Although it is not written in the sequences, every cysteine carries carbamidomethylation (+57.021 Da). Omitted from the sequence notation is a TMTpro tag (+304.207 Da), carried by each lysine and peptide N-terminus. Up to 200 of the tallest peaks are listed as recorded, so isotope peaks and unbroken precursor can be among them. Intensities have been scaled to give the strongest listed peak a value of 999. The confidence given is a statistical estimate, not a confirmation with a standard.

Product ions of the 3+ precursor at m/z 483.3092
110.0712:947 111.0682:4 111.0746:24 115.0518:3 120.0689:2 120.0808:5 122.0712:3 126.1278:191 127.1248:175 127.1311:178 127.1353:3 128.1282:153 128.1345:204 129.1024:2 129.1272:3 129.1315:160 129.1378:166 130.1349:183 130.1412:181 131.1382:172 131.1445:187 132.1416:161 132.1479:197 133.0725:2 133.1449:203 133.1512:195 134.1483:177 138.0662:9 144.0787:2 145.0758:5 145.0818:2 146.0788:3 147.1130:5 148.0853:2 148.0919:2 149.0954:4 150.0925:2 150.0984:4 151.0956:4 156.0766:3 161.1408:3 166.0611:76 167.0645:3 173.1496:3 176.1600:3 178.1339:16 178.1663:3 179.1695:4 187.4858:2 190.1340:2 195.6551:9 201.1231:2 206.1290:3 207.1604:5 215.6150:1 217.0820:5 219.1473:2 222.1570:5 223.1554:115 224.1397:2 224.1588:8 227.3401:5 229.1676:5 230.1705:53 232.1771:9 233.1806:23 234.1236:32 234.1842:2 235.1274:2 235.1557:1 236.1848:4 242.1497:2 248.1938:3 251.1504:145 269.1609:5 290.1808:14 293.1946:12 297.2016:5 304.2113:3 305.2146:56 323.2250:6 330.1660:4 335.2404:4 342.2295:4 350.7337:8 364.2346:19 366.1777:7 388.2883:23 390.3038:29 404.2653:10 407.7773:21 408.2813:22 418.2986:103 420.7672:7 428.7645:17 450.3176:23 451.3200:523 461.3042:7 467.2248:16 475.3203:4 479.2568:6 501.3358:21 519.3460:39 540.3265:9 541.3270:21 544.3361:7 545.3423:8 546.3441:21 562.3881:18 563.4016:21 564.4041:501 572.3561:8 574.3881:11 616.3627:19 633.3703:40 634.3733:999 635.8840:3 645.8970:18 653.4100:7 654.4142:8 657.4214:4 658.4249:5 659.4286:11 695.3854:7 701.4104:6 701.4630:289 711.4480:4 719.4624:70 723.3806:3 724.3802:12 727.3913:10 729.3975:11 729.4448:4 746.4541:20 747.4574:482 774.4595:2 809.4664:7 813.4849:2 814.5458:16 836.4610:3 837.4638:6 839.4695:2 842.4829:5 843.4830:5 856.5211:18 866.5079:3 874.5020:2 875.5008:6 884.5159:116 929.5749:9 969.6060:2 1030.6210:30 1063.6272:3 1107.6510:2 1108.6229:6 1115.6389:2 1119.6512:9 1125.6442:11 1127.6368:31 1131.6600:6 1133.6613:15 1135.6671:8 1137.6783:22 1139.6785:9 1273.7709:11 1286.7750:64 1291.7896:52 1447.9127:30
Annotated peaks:
451.3200: y1+ +K
564.4041: y2+ +I
701.4630: y3+ +H
814.5458: y4+ +I
407.7773: y4++
929.5749: y5+ +D
1030.6210: y6+ +T
418.2986: b1+ +I
519.3460: b2+ +T
634.3733: b3+ +D
747.4574: b4+ +I
884.5159: b5+ +H
501.3358: b2-H2O+
616.3627: b3-H2O+
729.4448: b4-H2O+
866.5079: b5-H2O+
390.3038: a1+
719.4624: a4+
856.5211: a5+
1447.9127: parent+
217.0820: int(TD)
223.1554: int(IH-CO)
251.1504: int(IH)
330.1660: int(TDI)
364.2346: int(IHI)
366.1777: int(DIH)
467.2248: int(TDIH)
110.0712: immonium H
305.2146: whole tag
126.1278: reporter ion
127.1248: reporter ion
127.1311: reporter ion
127.1353: reporter ion
128.1282: reporter ion
128.1345: reporter ion
129.1272: reporter ion
129.1315: reporter ion
129.1378: reporter ion
130.1349: reporter ion
130.1412: reporter ion
131.1382: reporter ion
131.1445: reporter ion
132.1416: reporter ion
132.1479: reporter ion
133.1449: reporter ion
133.1512: reporter ion
134.1483: reporter ion
111.0746: immonium H isotope
224.1588: int(IH-CO) isotope
408.2813: y4++ isotope
Possible identities:
* ITDIHIK (99%)
Molecular formula: C54[13C]14H116N12[15N]4O17 | Monoisotopic mass: 1446.9055 Da | Protein: Vacuolar protein sorting 13 homolog C (Vps13c, A0A8I5ZMR7) | Protein positions: 175-181 | Species: Rattus norvegicus | Neutral mass: 1446.906 Da | Residues the ladder does not order: none

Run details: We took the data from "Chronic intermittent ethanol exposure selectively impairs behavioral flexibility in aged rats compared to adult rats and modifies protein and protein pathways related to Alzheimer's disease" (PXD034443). Sample: Rattus norvegicus. Conditions of this sample: material: hippocampus; time: young adult (8 weeks old at start); tmt mix: ethanol gavage and water gavage rats; fraction: 10. The protein sample was treated with trypsin for digestion. Measured on Q Exactive HF.